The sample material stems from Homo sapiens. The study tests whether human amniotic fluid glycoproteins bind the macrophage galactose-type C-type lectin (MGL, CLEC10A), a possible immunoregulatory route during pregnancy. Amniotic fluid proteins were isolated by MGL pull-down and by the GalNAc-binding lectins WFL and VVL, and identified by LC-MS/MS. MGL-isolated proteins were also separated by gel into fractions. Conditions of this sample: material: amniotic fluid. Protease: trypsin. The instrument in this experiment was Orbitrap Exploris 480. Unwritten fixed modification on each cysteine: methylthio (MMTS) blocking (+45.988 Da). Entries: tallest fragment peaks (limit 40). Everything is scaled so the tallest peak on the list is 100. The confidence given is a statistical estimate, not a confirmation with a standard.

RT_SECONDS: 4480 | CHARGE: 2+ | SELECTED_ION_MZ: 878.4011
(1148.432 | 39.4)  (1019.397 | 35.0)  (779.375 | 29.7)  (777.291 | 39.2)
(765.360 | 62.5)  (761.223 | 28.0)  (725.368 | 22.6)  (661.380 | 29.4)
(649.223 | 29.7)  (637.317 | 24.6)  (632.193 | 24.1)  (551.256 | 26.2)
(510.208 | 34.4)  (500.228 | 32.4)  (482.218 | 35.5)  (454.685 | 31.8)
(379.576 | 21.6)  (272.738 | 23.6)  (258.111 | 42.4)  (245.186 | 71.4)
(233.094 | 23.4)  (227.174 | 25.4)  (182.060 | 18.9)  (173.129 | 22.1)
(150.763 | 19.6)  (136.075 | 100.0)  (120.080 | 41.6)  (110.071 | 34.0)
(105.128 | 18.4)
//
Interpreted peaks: 245.186: y2 | 258.111: b2 | 500.228: b4 | 649.223: b5 | 777.291: b6 | 1019.397: b8 | 1148.432: b9 | 227.174: y2-H2O | 482.218: b4-H2O | 136.075: imm Y
Putative peptide: QEIECQNQEYSLLL, high, 99%
PTMs: only the fixed ones
Theoretical neutral mass: 1754.7855 Da
Explained intensity: 46%
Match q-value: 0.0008
Protein: Keratin, type I cytoskeletal 9 (KRT9, P35527)
Location: 428-441
Species: Homo sapiens
Measured neutral mass: 1754.788 Da